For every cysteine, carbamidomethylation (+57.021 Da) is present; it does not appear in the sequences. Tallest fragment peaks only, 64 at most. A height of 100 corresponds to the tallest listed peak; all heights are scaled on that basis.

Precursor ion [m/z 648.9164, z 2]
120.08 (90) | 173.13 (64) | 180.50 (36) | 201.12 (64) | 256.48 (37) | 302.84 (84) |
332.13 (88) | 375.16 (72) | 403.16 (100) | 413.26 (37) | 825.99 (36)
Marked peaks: b2 = 201.12, a2 = 173.13
Potential peptides:
  SLLLLQAQGLIK: 60%

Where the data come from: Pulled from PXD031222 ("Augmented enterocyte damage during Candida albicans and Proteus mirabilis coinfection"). The study covers Candida albicans and Proteus mirabilis HI4320. Recorded for this sample: strain: HI4320; medium: KBM cell culture medium; treatment: none (unconditioned medium); time: 5 h. The peptides result from digestion with trypsin. The mass spectrometer used for acquisition was Q Exactive HF.